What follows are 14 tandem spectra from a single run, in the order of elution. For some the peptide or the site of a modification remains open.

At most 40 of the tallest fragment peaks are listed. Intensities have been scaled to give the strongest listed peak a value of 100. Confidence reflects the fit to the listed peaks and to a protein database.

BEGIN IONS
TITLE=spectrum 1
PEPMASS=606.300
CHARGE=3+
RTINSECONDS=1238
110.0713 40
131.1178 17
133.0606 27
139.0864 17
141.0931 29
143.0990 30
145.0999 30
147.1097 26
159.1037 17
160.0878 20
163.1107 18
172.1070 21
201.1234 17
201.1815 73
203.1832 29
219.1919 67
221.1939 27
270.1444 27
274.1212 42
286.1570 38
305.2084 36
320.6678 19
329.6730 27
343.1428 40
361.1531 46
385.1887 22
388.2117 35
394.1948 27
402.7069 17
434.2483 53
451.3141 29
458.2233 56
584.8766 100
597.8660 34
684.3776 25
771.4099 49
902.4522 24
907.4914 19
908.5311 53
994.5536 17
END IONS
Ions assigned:
y3(2+)	172.1070
y7	684.3776
y8	771.4099
y9	902.4522
b1	434.2483
b2(2+)	286.1570
b3(2+)	329.6730
b4(2+)	394.1948
b5(2+)	458.2233
b3-H2O(2+)	320.6678
b4-H2O(2+)	385.1887
immonium H	110.0713
cleaved tag	305.2084
Match: (+304.21)-EHSEQMSGGNLAPR
Conf.: 0.99
Alternatives: -
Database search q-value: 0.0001
Protein's organism: Penaeus vannamei

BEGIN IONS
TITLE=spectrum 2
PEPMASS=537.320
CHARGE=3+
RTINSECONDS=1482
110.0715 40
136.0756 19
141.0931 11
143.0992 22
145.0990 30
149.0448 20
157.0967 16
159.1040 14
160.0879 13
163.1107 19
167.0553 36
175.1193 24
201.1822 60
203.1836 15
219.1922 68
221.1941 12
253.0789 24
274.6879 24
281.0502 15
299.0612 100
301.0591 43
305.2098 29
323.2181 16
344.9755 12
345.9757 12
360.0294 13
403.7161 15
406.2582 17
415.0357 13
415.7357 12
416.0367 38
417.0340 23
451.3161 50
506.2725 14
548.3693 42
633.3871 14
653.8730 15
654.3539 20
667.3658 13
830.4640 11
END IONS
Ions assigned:
y1	451.3161
y2	548.3693
y2(2+)	274.6879
b1	406.2582
b3	633.3871
b5-H2O	830.4640
cleaved tag	305.2098
Match: (+304.21)-TINNTVNPK(+304.21) picked at isotope +1
Conf.: 0.55
Alternatives: (+304.21)-TINNTVN(+0.98)PK(+304.21) [0.40]
Either deamidation, or the instrument picked a heavier isotope.
Protein's organism: Penaeus vannamei

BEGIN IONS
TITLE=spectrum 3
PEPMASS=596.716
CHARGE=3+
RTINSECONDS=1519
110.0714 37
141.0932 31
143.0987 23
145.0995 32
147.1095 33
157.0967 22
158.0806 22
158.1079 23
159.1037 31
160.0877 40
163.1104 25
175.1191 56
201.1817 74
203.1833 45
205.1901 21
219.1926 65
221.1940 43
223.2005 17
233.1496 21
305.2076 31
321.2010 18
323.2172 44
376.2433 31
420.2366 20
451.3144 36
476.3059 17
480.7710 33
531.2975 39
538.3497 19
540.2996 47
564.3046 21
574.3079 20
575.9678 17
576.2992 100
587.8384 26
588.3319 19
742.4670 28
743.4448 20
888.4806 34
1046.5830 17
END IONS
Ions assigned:
y1	451.3144
y2	538.3497
b1	420.2366
b3(2+)	476.3059
Match: (+304.21)-DK(+304.21)VTVVSK(+304.21)
Conf.: 0.50
Alternatives: -

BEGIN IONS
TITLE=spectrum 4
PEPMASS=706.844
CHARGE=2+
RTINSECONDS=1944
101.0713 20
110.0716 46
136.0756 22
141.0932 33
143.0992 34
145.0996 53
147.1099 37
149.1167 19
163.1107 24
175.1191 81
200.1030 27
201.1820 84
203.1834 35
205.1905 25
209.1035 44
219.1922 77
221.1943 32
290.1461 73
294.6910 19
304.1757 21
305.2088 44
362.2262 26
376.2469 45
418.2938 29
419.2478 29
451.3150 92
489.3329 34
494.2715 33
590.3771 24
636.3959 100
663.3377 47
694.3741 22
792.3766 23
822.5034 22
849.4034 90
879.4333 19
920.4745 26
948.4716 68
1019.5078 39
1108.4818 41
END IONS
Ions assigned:
y1	175.1191
y2	290.1461
b1	419.2478
b3	694.3741
immonium Q	101.0713
Match: (+304.21)-NFQWQDDR
Conf.: 0.50
Alternatives: -

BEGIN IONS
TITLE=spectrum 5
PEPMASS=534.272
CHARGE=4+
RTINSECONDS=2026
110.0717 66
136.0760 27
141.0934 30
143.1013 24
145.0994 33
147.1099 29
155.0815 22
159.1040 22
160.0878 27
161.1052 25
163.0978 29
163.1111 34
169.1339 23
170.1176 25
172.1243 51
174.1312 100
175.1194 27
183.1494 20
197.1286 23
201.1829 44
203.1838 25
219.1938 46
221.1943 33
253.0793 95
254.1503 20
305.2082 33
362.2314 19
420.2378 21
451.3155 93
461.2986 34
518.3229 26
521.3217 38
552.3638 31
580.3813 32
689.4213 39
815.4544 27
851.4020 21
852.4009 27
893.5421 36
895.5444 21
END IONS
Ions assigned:
y1	451.3155
y2	552.3638
y3	689.4213
y7(2+)	521.3217
immonium H	110.0717
Match: SGDSSLSC(+57.02)DALGPVVHTK(+304.21)
Conf.: 0.60
Alternatives: -

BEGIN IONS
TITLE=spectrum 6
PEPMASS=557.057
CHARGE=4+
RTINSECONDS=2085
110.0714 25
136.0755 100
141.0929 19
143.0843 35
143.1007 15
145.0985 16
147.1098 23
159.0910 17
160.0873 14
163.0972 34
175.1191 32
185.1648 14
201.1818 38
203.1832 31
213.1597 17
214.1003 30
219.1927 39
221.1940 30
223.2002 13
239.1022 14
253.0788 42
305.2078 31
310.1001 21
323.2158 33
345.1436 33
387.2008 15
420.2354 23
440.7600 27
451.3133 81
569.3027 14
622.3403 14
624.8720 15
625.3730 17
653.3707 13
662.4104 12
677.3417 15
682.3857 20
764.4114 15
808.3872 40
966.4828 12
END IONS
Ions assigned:
y1	451.3133
y3	653.3707
b5(2+)	440.7600
b7(2+)	569.3027
immonium H	110.0714
Match: (+304.21)-EHPLVPC(+57.02)PPQISDK(+304.21)
Conf.: 0.25
Alternatives: -

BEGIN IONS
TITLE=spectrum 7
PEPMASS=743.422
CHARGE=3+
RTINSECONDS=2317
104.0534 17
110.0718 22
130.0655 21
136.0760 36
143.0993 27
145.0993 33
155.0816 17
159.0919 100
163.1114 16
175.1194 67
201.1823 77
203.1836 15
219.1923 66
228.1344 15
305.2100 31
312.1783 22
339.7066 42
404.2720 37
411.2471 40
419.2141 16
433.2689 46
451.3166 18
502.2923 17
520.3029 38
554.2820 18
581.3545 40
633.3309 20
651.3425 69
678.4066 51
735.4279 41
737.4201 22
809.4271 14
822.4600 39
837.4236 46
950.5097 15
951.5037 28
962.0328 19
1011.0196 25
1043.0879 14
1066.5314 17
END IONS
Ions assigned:
y1	175.1194
y2	312.1783
y3	411.2471
b1	433.2689
b2	520.3029
b2-H2O	502.2923
immonium H	110.0718
Match: (+304.21)-QSNSTLRSVSELPIVHR picked at isotope +1
Conf.: 0.75
Alternatives: -

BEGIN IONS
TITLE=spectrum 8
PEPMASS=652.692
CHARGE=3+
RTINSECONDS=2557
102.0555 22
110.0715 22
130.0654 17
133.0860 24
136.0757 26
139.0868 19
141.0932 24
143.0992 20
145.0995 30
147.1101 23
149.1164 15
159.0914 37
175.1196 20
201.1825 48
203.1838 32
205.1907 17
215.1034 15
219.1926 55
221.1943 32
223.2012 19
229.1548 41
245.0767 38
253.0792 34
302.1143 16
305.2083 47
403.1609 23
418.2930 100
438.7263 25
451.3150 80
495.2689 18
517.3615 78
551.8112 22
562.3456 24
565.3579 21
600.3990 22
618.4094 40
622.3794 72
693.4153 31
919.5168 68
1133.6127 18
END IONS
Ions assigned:
y1	451.3150
y2	565.3579
y3	622.3794
y4	693.4153
b1	418.2930
b2	517.3615
b3	618.4094
b5	919.5168
b7	1133.6127
b3-H2O	600.3990
int DV	215.1034
int DE	245.0767
int WD	302.1143
int TWD	403.1609
immonium E	102.0555
immonium W	159.0914
cleaved tag	305.2083
Match: (+304.21)-IVTWDVDEAGNK(+304.21) picked at isotope +1
Conf.: 0.99
Alternatives: -
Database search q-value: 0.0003
Protein's organism: Penaeus vannamei

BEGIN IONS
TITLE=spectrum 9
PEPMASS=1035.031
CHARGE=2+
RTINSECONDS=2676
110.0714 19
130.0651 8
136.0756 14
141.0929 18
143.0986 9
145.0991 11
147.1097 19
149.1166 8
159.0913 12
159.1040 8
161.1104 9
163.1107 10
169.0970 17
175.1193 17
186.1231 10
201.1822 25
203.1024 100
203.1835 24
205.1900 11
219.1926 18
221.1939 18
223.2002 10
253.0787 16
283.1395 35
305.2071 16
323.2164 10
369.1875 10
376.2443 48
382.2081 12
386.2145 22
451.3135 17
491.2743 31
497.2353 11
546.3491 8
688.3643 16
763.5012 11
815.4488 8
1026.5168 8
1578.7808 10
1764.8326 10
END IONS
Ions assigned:
y1	175.1193
y3	386.2145
y8	815.4488
y15	1578.7808
b1	376.2443
b2	491.2743
y3-NH3	369.1875
prec-NH3(2+)	1026.5168
int GIPN	382.2081
Match: (+304.21)-ADSGLTEFESATGIPNR
Conf.: 0.75
Alternatives: -

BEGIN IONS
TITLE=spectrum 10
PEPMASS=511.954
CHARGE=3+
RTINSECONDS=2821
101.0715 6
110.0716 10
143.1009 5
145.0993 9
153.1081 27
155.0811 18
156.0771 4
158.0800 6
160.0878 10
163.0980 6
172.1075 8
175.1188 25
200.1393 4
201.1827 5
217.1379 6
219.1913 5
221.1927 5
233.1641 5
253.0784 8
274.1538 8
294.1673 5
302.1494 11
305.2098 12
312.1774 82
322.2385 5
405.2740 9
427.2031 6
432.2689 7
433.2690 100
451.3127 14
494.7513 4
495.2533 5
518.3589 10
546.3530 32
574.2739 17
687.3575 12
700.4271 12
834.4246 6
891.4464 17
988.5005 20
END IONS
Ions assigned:
y1	175.1188
y2	312.1774
y3	427.2031
y4	574.2739
y5	687.3575
y6	834.4246
y7	891.4464
y8	988.5005
y8(2+)	494.7513
b1	433.2690
b2	546.3530
b4	700.4271
y2-H2O	294.1673
a1	405.2740
a2	518.3589
int PG	155.0811
int PGF	302.1494
immonium Q	101.0715
immonium H	110.0716
cleaved tag	305.2098
y8(2+) M+1	495.2533
Match: (+304.21)-QLPGFLFDHR
Conf.: 0.99
Alternatives: -
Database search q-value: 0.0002
Protein's organism: Penaeus vannamei

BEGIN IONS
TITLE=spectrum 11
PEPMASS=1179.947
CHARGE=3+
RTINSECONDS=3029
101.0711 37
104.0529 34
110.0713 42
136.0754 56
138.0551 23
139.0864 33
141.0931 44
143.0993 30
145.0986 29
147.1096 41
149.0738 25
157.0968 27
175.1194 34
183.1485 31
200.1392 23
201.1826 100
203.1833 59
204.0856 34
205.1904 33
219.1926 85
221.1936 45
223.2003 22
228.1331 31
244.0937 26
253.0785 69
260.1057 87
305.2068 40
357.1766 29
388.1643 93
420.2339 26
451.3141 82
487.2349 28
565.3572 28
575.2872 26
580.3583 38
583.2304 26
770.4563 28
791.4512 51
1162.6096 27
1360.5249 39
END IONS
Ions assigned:
y1	451.3141
y2	580.3583
y8(2+)	770.4563
b2	260.1057
b3	388.1643
b4	487.2349
y4-NH3	791.4512
int QVE	357.1766
immonium Q	101.0711
immonium M	104.0529
Match: MQQVENELDQVQEQLSVANNK(+304.21)LDEK(+304.21)
Conf.: 0.90
Alternatives: -
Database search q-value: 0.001
Protein's organism: Penaeus vannamei

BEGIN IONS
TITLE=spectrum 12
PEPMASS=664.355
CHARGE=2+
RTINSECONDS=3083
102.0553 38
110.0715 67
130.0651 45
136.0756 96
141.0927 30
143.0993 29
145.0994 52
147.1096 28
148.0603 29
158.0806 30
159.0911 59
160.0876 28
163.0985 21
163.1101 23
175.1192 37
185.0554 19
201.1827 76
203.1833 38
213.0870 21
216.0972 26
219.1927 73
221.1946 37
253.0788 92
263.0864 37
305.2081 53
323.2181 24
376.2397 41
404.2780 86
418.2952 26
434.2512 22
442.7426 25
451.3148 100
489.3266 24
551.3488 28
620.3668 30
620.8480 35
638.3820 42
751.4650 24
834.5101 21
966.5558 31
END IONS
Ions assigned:
y1	148.0603
y2	263.0864
b1	404.2780
b2	551.3488
b3	638.3820
b4	751.4650
b6	966.5558
b3-H2O	620.3668
immonium E	102.0553
Match: (+304.21)-VFSLTNVDE
Conf.: 0.99
Alternatives: -
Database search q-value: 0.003

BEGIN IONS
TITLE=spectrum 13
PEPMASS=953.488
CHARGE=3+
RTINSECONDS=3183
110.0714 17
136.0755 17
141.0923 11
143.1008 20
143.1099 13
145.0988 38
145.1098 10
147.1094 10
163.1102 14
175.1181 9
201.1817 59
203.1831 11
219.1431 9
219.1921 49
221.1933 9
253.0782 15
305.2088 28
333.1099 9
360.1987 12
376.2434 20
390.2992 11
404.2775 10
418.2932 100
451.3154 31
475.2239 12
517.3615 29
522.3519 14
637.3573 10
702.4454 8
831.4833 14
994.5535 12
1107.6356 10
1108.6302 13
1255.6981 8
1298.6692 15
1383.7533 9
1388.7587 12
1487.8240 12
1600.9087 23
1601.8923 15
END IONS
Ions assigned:
y1	175.1181
y3	360.1987
y4	475.2239
b1	376.2434
immonium H	110.0714
immonium Y	136.0755
Match: (+304.21)-ALNYGGIGQVIGHEITHGFDDQGR
Conf.: 0.60
Alternatives: -

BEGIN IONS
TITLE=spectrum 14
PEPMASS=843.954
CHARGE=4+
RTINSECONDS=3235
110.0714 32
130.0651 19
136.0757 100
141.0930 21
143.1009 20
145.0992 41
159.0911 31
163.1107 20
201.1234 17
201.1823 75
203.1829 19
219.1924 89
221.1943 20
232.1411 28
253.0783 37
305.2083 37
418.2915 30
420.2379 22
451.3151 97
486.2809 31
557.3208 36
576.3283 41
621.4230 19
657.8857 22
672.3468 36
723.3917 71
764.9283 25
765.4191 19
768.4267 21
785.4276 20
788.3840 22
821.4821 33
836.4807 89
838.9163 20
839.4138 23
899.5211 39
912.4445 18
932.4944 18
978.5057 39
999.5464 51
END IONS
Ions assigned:
y1	451.3151
y4	768.4267
y6(2+)	657.8857
y8(2+)	764.9283
y9(2+)	821.4821
y11(2+)	899.5211
b1	420.2379
b3	576.3283
b4	723.3917
b5	836.4807
b6	999.5464
immonium Y	136.0757
Match: (+304.21)-DGVFIYFEDNAGVIVN(+0.98)NK(+304.21)GEMK(+304.21)
Conf.: 0.95
Alternatives: -
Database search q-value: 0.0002
Protein's organism: Penaeus vannamei

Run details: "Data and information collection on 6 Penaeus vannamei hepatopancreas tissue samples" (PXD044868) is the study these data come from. Sample from Penaeus vannamei. Experimental condition: material: hepatopancreas; treatment: white spot syndrome virus infection; time: 12 h post infection. Cleaved with trypsin. The instrument used was Q Exactive HF.